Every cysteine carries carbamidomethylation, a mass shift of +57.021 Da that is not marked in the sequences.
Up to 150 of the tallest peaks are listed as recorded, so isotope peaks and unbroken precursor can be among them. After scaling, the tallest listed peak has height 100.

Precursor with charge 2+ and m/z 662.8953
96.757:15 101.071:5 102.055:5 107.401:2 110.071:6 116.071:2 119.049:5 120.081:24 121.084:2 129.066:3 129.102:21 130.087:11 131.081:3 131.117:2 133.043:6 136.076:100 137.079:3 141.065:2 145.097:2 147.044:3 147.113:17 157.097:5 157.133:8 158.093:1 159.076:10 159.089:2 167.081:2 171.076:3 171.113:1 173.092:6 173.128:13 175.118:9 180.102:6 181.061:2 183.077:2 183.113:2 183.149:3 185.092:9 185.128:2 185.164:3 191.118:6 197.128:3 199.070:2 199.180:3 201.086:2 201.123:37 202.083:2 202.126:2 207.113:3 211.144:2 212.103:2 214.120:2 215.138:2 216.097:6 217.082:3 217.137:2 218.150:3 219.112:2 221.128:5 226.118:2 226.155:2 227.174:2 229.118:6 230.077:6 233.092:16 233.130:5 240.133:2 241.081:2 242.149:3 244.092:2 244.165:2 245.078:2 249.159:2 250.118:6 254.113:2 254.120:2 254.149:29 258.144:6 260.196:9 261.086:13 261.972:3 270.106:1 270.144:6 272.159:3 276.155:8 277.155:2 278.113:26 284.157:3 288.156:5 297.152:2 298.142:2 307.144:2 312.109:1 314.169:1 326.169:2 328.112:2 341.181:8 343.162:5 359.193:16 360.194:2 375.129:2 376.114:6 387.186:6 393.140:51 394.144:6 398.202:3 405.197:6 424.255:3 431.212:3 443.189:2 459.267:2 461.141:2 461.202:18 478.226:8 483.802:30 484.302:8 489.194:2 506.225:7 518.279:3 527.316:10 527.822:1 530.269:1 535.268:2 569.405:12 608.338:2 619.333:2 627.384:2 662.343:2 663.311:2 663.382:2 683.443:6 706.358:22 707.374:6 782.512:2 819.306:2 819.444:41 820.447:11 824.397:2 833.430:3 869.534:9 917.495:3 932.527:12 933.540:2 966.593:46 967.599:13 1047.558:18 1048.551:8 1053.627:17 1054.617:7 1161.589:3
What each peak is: 966.593 y(9); 483.802 y(9)++; 254.149 b(3)-H2O; 129.102 y(1)-H2O; 1053.627 y(10); 147.113 y(1); 359.193 b(4); 967.599 y(9) isotope; 569.405 y(5); 130.087 y(1)-NH3; 527.316 y(10)++; 159.076 b(2); 260.196 y(2); 869.534 y(8); 341.181 b(4)-H2O; 484.302 y(9)++ isotope; 270.144 internal-SIS-H2O; 683.443 y(6); 288.156 internal-SIS; 424.255 internal-VNPL; 131.081 a(2); 398.202 internal-PSVN; 284.157 internal-PSV; 272.159 b(3); 782.512 y(7); 608.338 internal-PSVNPL; 360.194 b(4) isotope; 141.065 b(2)-H2O; 244.165 a(3); 527.822 y(10)++ isotope
Candidate: ASISPSVNPLVLK
Posterior probability: 99%
Formula: C60H105N15O18
Theoretical neutral mass: 1323.7762 Da
Share of listed intensity explained: 29%
Backbone bonds with an ion: 9 of 12
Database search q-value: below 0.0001
From protein: Perlecan-like perl 1 protein (perl 1, A0A0F6QN00)
Protein positions: 5206-5218
Neutral mass: 1323.776 Da
Order not shown by the fragments: A1-S2, P9-V11
Likely also present: YNDIISTLEEK/2 at m/z 662.83, with 276.155 y(2); 278.113 b(2); 393.140 b(3); 405.197 y(3); 506.225 b(4); 518.279 y(4); 706.358 y(6); 819.444 y(7); 932.527 y(8); 1047.558 y(9); 1161.589 y(10)

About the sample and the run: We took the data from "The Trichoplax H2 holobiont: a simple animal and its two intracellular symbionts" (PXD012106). Sample: Trichoplax sp. H2. Conditions of this sample: material: whole animals. The protease used was trypsin. Tandem mass spectra were obtained on Q Exactive by means of HCD fragmentation.